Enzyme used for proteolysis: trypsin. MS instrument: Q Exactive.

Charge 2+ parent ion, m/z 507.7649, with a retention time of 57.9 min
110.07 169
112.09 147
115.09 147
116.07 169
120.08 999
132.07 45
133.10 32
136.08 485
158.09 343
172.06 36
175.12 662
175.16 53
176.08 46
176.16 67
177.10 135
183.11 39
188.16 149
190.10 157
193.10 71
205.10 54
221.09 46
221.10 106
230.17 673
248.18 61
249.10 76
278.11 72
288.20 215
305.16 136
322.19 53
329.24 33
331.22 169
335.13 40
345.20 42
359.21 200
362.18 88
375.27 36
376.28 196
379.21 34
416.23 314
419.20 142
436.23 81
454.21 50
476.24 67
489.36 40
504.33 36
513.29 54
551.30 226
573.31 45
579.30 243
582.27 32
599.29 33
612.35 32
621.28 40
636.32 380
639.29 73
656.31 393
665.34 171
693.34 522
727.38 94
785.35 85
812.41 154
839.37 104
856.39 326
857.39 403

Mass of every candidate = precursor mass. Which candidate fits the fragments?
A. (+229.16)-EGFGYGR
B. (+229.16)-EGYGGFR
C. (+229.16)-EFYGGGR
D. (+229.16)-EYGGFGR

Choice B, (+229.16)-EGYGGFR.

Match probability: 99%
Ions assigned: 120.08 (imm(F)) | 230.17 (intact tag) | 175.12 (y1) | 693.34 (b5) | 136.08 (imm(Y)) | 656.31 (y6) | 636.32 (b4) | 158.09 (y1-17) | 416.23 (b2) | 579.30 (b3) | 551.30 (a3) | 359.21 (b1) | 665.34 (a5) | 331.22 (a1) | 112.09 (imm(R-17)) | 419.20 (y4-17) | 305.16 (y2-17) | 177.10 (int GF-28) | 362.18 (y3-17) | 436.23 (y4) | 639.29 (y6-17) | 278.11 (int GYG) | 193.10 (int GY-28) | 205.10 (int GF) | 322.19 (y2) | 221.09 (int GY) | 335.13 (int GYGG) | 379.21 (y3) | 599.29 (y5) | 582.27 (y5-17)